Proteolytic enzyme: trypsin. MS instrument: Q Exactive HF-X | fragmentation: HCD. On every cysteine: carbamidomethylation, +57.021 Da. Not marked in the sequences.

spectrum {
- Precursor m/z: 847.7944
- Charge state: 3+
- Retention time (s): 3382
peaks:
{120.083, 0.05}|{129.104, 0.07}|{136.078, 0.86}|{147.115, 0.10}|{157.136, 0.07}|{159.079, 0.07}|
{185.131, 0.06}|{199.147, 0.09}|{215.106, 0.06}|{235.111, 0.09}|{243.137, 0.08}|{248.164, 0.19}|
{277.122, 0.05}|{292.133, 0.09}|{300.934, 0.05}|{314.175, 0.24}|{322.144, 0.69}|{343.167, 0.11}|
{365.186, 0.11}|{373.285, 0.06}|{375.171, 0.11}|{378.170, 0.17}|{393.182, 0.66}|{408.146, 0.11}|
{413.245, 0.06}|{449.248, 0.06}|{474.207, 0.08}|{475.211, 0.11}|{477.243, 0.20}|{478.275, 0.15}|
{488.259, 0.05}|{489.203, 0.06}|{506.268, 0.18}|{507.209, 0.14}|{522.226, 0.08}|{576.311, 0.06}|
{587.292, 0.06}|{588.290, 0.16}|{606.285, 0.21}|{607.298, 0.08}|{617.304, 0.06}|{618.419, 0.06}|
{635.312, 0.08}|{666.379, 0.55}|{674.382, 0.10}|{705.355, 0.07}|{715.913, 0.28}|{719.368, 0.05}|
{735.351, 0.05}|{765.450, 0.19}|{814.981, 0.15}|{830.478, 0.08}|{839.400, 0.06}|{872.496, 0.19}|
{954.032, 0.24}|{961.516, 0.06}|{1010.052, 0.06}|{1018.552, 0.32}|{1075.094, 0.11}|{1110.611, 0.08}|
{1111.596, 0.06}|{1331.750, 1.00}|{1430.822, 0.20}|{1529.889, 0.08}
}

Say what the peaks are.
y1-H2O at 129.104, immonium Y at 136.078, y1 at 147.115, int(AI-CO) at 157.136, b2 at 159.079, int(AI) at 185.131, int(VV) at 199.147, int(DV) at 215.106, int(YA) at 235.111, int(IE) at 243.137, y2 at 248.164, int(YQ) at 292.133, int(AIE) at 314.175, b3 at 322.144, a4 at 365.186, b4-H2O at 375.171, int(YDV) at 378.170, b4 at 393.182, int(EYD) at 408.146, int(DVVV) at 413.245, int(YAIE) at 477.243, a5 at 478.275, b5-H2O at 488.259, b5 at 506.268, b6-H2O at 617.304, b6 at 635.312, y11^2 at 666.379, y6 at 674.382, y12^2 at 715.913, y13^2 at 765.450, y14^2 at 814.981, y7 at 830.478, y15^2 at 872.496, y16^2 at 954.032, y17^2 at 1018.552, y18^2 at 1075.094, y19^2 at 1110.611, y11 at 1331.750, y12 at 1430.822, y13 at 1529.889

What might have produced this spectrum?
TGYAIEYDVVVPYQLRPSLETK
Est. probability: 99%

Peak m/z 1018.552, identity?
The signal at m/z 1018.552 corresponds to y17^2, namely the last 17 residues (EYDVVVPYQLRPSLETK), charge 2+.